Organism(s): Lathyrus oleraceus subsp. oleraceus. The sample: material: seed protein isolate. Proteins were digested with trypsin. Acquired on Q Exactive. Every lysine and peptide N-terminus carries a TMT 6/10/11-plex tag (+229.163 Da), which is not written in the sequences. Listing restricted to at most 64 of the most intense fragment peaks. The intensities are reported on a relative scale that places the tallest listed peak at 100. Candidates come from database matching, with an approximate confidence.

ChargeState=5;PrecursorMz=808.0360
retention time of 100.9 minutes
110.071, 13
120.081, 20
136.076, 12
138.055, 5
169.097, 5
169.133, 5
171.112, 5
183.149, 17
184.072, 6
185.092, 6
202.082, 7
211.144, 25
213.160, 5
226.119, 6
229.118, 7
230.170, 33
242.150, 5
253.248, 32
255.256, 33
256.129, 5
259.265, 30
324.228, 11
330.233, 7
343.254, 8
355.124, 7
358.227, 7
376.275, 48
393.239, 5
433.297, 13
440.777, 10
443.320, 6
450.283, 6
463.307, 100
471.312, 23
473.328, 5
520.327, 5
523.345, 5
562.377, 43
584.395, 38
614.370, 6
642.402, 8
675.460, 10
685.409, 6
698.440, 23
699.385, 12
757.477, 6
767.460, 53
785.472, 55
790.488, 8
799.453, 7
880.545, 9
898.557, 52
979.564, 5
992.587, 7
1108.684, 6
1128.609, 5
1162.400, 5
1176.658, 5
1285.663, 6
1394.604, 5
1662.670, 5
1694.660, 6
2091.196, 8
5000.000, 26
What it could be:
* GALLNSLPLLVNSLTSSDEGADSAAVAM(+15.99)TTTDLVSK (90%)
Modifications: oxidation on M28
Molecular formula: C167[13C]8H297N41[15N]2O62S
Precursor mass error: +2.4 ppm
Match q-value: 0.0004
Source protein: glutamate N-acetyltransferase (KIW84_061833, A0A9D4W3I3)
Precursor neutral mass: 4035.144 Da
Order taken from the database: G1-A2, P8-L9, L10-T29
Assignments:
  376.275 y1 +K
  463.307 y2 +S
  562.377 y3 +V
  675.460 y4 +L
  790.488 y5 +D
  992.587 y7 +TT
  358.227 b2 +GA
  471.312 b3 +L
  584.395 b4 +L
  698.440 b5 +N
  785.472 b6 +S
  898.557 b7 +L
  1108.684 b9 +PL
  767.460 b6-H2O
  880.545 b7-H2O
  330.233 a2
  443.320 a3
  757.477 a6
  171.112 internal AV
  183.149 internal LP-CO
  184.072 internal NS-H2O
  202.082 internal NS
  211.144 internal LP
  213.160 internal LV
  229.118 internal DL
  242.150 internal AAV
  324.228 internal LPL
  230.170 cleaved tag